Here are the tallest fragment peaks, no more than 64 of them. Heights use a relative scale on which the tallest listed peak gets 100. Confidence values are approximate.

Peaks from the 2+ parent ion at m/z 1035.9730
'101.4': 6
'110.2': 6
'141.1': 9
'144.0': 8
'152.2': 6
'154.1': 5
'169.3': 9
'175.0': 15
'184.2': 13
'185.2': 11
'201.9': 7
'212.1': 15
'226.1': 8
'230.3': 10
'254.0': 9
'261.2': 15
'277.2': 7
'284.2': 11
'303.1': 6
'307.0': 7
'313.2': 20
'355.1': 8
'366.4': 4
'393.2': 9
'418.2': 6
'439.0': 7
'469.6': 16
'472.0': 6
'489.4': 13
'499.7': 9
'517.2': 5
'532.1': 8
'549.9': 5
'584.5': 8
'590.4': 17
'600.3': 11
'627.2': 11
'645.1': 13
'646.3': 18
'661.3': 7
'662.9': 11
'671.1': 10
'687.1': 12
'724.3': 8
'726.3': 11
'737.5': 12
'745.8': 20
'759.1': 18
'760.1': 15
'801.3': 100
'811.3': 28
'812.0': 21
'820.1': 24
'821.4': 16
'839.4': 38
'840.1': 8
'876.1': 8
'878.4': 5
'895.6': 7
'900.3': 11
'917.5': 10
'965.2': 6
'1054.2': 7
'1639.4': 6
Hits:
1. NDSDPAYGQQGHPNTWKR - 99%
Backbone bonds with an ion: 7 of 17
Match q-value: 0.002
Observed mass: 2069.931 Da
Order not fixed by the main ion series: N1-A6, Y7-G8, Q9-H12, P13-N14
What each peak is: 175.0 y1; 303.1 y2; 489.4 y3; 590.4 y4; 801.3 y6; 600.3 b6; 820.1 b8; 212.1 b2-H2O; 201.9 a2; 110.2 imm(H)

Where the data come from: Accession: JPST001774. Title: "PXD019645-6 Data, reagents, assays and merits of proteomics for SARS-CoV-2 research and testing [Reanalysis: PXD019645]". Protease: trypsin. Spectra from Orbitrap Fusion Lumos. Fragment m/z values are accurate only to about 0.5.